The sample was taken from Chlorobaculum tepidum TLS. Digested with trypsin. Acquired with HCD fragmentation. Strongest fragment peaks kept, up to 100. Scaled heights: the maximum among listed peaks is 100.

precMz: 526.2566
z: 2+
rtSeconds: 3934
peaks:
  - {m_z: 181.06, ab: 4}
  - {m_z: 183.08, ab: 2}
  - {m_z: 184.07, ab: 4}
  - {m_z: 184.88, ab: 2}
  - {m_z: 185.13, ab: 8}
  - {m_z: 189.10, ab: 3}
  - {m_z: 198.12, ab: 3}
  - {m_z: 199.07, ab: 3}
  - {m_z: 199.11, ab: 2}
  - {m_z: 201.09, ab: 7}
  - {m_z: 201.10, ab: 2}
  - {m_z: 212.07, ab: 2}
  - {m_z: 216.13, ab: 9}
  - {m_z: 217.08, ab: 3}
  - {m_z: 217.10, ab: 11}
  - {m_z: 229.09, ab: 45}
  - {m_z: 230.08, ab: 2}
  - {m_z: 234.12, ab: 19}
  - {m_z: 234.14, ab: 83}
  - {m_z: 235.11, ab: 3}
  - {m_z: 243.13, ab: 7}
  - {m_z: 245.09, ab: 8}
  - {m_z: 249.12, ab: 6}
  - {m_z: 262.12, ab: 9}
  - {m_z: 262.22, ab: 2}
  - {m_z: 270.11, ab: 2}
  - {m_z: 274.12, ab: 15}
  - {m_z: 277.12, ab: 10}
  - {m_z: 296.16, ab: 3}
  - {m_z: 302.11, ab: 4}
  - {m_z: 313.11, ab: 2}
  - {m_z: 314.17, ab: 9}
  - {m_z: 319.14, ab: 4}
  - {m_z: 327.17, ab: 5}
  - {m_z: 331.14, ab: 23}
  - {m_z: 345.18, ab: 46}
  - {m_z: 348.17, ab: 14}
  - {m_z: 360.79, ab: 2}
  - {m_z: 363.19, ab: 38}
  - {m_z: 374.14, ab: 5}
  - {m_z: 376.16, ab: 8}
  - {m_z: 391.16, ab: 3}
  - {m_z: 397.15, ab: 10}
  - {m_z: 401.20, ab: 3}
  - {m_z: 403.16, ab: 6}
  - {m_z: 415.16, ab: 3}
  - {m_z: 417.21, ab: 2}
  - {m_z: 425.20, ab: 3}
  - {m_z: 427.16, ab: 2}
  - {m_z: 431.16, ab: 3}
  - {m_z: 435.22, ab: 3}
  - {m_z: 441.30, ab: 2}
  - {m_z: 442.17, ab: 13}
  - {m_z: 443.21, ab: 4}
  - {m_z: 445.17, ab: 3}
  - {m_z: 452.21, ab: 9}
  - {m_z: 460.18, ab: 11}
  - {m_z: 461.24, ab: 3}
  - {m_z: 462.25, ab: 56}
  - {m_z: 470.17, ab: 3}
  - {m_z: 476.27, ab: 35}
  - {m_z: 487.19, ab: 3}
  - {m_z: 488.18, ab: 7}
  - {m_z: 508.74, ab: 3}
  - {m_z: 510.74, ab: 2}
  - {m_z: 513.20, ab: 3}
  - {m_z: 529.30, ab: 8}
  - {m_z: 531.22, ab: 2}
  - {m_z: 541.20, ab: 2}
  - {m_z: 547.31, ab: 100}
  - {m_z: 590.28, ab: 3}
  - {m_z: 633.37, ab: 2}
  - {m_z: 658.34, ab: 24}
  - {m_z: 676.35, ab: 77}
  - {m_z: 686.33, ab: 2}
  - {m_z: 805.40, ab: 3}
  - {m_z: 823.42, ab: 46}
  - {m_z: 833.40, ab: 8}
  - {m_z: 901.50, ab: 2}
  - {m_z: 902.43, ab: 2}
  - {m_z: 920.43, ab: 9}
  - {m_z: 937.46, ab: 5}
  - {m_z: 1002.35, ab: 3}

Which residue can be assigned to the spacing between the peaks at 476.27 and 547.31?
The gap amounts to 71.04; the matching residue is alanine (A) at residue mass 71.04.

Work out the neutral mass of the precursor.
It is 1050.499 Da, since (m/z − 1.00728) × 2 gives that value.

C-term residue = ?
K, lysine.

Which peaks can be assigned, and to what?
234.14 y2 +SK
363.19 y3 +E
476.27 y4 +L
547.31 y5 +A
676.35 y6 +E
823.42 y7 +F
937.46 y8 +N
229.09 b3 +GGN
376.16 b4 +F
216.13 y2-H2O
345.18 y3-H2O
529.30 y5-H2O
658.34 y6-H2O
805.40 y7-H2O
920.43 y8-NH3
212.07 b3-NH3
487.19 b5-H2O
488.18 b5-NH3
201.10 a3
348.17 a4
183.08 internal-EA-H2O
185.13 internal-AL
199.07 internal-ES-H2O
201.09 internal-EA
217.08 internal-ES
234.12 internal-NF-CO
243.13 internal-LE
249.12 internal-FE-CO
262.12 internal-NF
277.12 internal-FE
296.16 internal-EAL-H2O
314.17 internal-EAL
319.14 internal-GNF
391.16 internal-NFE
401.20 internal-ALES
443.21 internal-EALE
461.24 internal-FEAL

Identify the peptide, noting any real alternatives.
{"GGNFEALESK": "99%"}